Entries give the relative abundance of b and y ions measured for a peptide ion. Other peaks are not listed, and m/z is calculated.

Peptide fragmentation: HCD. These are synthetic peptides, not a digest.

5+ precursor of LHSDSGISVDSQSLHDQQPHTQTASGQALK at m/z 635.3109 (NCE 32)
147.11 = 24 "y1"
251.15 = 30 "b2"
260.20 = 9 "y2"
299.14 = 6 "b6++"
331.23 = 6 "y3"
338.18 = 6 "b3"
399.19 = 9 "b8++"
453.21 = 6 "b4"
540.24 = 6 "b5"
571.30 = 3 "y11++"
582.96 = 3 "y16+++"
597.26 = 100 "b6"
603.35 = 9 "y6"
619.83 = 18 "y12++"
649.66 = 3 "y18+++"
692.35 = 12 "y19+++"
710.35 = 45 "b7"
721.36 = 42 "y20+++"
747.89 = 6 "y14++"
759.70 = 97 "y21+++"
775.43 = 9 "y8"
792.72 = 18 "y22+++"
797.38 = 24 "b8"
805.40 = 18 "y15++"
821.73 = 42 "y23+++"
859.43 = 6 "y24+++"
873.93 = 30 "y16++"
878.44 = 3 "y25+++"
896.45 = 6 "b9"
903.49 = 6 "y9"
903.92 = 3 "b17++"
930.47 = 6 "y17++"
973.99 = 12 "y18++"
1004.54 = 9 "y10"
1009.48 = 9 "b29+++"
1238.65 = 6 "y12"

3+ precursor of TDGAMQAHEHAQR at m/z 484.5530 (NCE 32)
175.12 = 27 "y1"
217.08 = 18 "b2"
256.14 = 3 "y4++"
274.10 = 4 "b3"
303.18 = 11 "y2"
320.66 = 3 "y5++"
374.21 = 30 "y3"
389.19 = 30 "y6++"
424.71 = 37 "y7++"
476.18 = 2 "b5"
488.74 = 18 "y8++"
511.27 = 54 "y4"
554.26 = 65 "y9++"
575.24 = 2 "b11++"
589.78 = 31 "y10++"
618.29 = 79 "y11++"
640.32 = 52 "y5"
675.80 = 100 "y12++"
777.38 = 58 "y6"
848.41 = 46 "y7"
976.47 = 19 "y8"
1107.51 = 2 "y9"

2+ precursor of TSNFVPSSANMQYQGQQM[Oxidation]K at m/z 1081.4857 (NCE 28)
147.11 = 1 "y1"
294.15 = 5 "y2"
303.13 = 16 "b3"
422.21 = 30 "y3"
450.20 = 70 "b4"
549.27 = 45 "b5"
550.27 = 8 "y4"
607.29 = 14 "y5"
715.31 = 1 "y12++"
733.35 = 1 "b7"
735.35 = 7 "y6"
807.36 = 100 "y14++"
856.89 = 14 "y15++"
898.41 = 14 "y7"
1026.47 = 8 "y8"
1157.51 = 5 "y9"
1264.56 = 2 "b12"
1271.55 = 7 "y10"
1342.59 = 5 "y11"
1429.62 = 2 "y12"
1555.68 = 1 "b14"
1613.70 = 83 "y14"
1712.77 = 2 "y15"

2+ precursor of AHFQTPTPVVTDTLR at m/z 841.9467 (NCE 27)
175.12 = 4 "y1"
209.10 = 53 "b2"
356.17 = 41 "b3"
389.25 = 8 "y3"
484.23 = 20 "b4"
585.28 = 39 "b5"
605.33 = 4 "y5"
704.39 = 3 "y6"
737.90 = 1 "y13++"
783.38 = 4 "b7"
806.43 = 12 "y14++"
900.51 = 12 "y8"
979.50 = 1 "b9"
1001.56 = 2 "y9"
1078.57 = 3 "b10"
1098.62 = 100 "y10"
1199.66 = 27 "y11"
1294.64 = 3 "b12"
1327.72 = 18 "y12"
1474.79 = 26 "y13"

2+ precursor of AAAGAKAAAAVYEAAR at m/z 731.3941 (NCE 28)
136.07 = 2 "Y immonium"
143.08 = 12 "b2"
175.12 = 13 "y1"
214.12 = 8 "b3"
246.16 = 3 "y2"
271.14 = 52 "b4"
317.19 = 17 "y3"
342.18 = 59 "b5"
446.24 = 6 "y4"
470.27 = 27 "b6"
508.78 = 2 "b12++"
541.31 = 54 "b7"
560.81 = 43 "y11++"
573.30 = 2 "b13++"
596.33 = 11 "y12++"
609.30 = 19 "y5"
612.35 = 28 "b8"
624.84 = 26 "y13++"
660.36 = 50 "y14++"
683.38 = 14 "b9"
695.88 = 16 "y15++"
708.37 = 20 "y6"
754.42 = 7 "b10"
779.40 = 34 "y7"
850.44 = 46 "y8"
853.49 = 7 "b11"
921.48 = 70 "y9"
992.52 = 100 "y10"
1016.55 = 2 "b12"
1120.61 = 30 "y11"
1145.59 = 3 "b13"
1191.65 = 5 "y12"
1248.67 = 6 "y13"
1287.67 = 1 "b15"
1319.71 = 3 "y14"

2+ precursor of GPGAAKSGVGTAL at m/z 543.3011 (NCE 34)
132.10 = 71 "y1"
155.08 = 59 "b2"
203.14 = 100 "y2"
212.10 = 63 "b3"
283.14 = 47 "b4"
304.19 = 5 "y3"
354.18 = 32 "b5"
361.21 = 5 "y4"
363.20 = 6 "b9++"
391.71 = 4 "b10++"
442.24 = 14 "b11++"
477.75 = 5 "b12++"
482.27 = 17 "b6"
514.79 = 8 "y12++"
517.30 = 3 "y6"
569.30 = 8 "b7"
604.33 = 6 "y7"
626.33 = 12 "b8"
725.39 = 42 "b9"
732.43 = 21 "y8"
782.42 = 44 "b10"
803.46 = 33 "y9"
874.50 = 9 "y10"
883.46 = 54 "b11"
931.52 = 36 "y11"
954.50 = 31 "b12"

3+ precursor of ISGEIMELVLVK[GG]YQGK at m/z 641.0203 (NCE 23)
147.11 = 7 "y1"
201.12 = 34 "b2"
204.13 = 9 "y2"
332.19 = 4 "y3"
369.20 = 2 "y5++"
387.19 = 9 "b4"
418.73 = 6 "y6++"
475.28 = 12 "y7++"
495.26 = 16 "y4"
500.27 = 4 "b5"
524.81 = 4 "y8++"
581.35 = 3 "y9++"
631.31 = 2 "b6"
711.39 = 20 "y11++"
737.39 = 23 "y5"
760.35 = 10 "b7"
767.94 = 17 "y12++"
832.46 = 6 "y13++"
836.46 = 24 "y6"
860.97 = 92 "y14++"
873.44 = 10 "b8"
904.48 = 100 "y15++"
949.55 = 22 "y7"
972.51 = 16 "b9"
1048.61 = 5 "y8"
1085.59 = 5 "b10"
1161.70 = 3 "y9"
1184.66 = 2 "b11"

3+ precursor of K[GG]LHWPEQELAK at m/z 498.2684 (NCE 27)
147.11 = 15 "y1"
218.15 = 16 "y2"
247.15 = 3 "b3++"
331.23 = 12 "y3"
340.19 = 15 "b4++"
356.23 = 5 "b2"
388.71 = 3 "b5++"
407.72 = 70 "y7++"
453.24 = 11 "b6++"
493.29 = 46 "b3"
500.76 = 24 "y8++"
517.26 = 3 "b7++"
569.29 = 33 "y9++"
581.79 = 12 "b8++"
588.34 = 29 "y5"
625.83 = 14 "y10++"
638.33 = 5 "b9++"
679.37 = 14 "b4"
717.38 = 21 "y6"
814.43 = 100 "y7"
1000.51 = 13 "y8"
1162.56 = 4 "b8"

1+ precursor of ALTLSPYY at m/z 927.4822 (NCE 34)
182.08 = 3 "y1"
185.13 = 19 "b2"
286.18 = 40 "b3"
345.14 = 57 "y2"
399.26 = 4 "b4"
442.20 = 100 "y3"
486.29 = 11 "b5"
529.23 = 29 "y4"
583.34 = 2 "b6"

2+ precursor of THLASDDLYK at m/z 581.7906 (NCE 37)
147.11 = 21 "y1"
239.11 = 100 "b2"
310.18 = 29 "y2"
352.20 = 30 "b3"
423.26 = 9 "y3"
510.27 = 1 "b5"
531.27 = 5 "y9++"
538.29 = 6 "y4"
625.29 = 2 "b6"
653.31 = 2 "y5"
740.32 = 13 "b7"
811.38 = 12 "y7"
853.41 = 2 "b8"
924.47 = 13 "y8"

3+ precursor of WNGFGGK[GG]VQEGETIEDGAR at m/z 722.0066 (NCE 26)
175.12 = 6 "y1"
301.13 = 32 "b2"
303.18 = 30 "y3"
358.15 = 15 "b3"
381.19 = 7 "y7++"
418.20 = 23 "y4"
505.22 = 6 "b4"
547.25 = 77 "y5"
602.78 = 12 "y11++"
609.29 = 7 "b10++"
619.26 = 5 "b6"
660.33 = 55 "y6"
702.32 = 7 "b12++"
761.38 = 75 "y7"
773.38 = 10 "y13++"
801.89 = 14 "y14++"
830.40 = 47 "y15++"
861.40 = 13 "b7"
890.42 = 24 "y8"
903.93 = 17 "y16++"
932.45 = 100 "y17++"
947.44 = 85 "y9"
960.47 = 13 "b8"
989.47 = 33 "y18++"
1076.49 = 57 "y10"
1204.54 = 36 "y11"
1303.61 = 13 "y12"

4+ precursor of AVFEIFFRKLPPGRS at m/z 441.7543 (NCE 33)
106.05 = 2 "y1"
171.11 = 16 "b2"
208.62 = 1 "y4++"
257.14 = 18 "y5++"
319.17 = 2 "y3"
416.23 = 30 "y4"
439.93 = 2 "y11+++"
450.26 = 2 "b11+++"
455.78 = 4 "y8++"
513.28 = 48 "y5"
529.32 = 14 "y9++"
531.97 = 4 "y13+++"
602.85 = 59 "y10++"
626.36 = 5 "y6"
659.39 = 100 "y11++"
723.91 = 51 "y12++"
754.46 = 5 "y7"
797.45 = 7 "y13++"